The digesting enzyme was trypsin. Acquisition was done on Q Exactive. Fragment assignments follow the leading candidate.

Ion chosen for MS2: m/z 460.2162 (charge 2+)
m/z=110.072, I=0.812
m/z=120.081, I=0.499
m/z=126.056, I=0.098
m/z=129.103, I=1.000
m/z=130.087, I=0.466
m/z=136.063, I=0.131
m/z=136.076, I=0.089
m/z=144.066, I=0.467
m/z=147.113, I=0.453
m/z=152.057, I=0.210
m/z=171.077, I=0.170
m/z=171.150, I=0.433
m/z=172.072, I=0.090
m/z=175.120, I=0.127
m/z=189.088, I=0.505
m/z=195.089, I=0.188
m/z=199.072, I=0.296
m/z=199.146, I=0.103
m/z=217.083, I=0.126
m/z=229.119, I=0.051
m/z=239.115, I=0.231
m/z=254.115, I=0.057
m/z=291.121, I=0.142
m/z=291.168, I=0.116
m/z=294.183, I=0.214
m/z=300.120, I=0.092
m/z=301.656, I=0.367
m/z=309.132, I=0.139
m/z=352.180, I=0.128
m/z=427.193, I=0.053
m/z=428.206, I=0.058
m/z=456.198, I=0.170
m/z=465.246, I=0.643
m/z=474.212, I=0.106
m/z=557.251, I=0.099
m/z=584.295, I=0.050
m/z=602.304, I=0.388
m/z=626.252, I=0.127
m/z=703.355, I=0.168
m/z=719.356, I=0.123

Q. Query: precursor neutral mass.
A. 918.418 Da, obtained as 2 × (m/z − 1.00728).

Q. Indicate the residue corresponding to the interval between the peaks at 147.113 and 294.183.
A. Spacing 147.070 -> phenylalanine (F), residue mass 147.068.

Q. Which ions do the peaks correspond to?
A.
imm. H: 110.072
imm. F: 120.081
y1-H2O: 129.103
y1-NH3: 130.087
y1: 147.113
internal GN: 172.072
a2: 189.088
internal HG: 195.089
b2-H2O: 199.072
b2: 217.083
internal TH: 239.115
y2: 294.183
b3-H2O: 300.120
y5^2+: 301.656
internal HGN: 309.132
y6^2+: 352.180
internal HGNF: 456.198
y4: 465.246
y5: 602.304
b6: 626.252
y6: 703.355

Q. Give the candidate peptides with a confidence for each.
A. DTTHGNFK (high)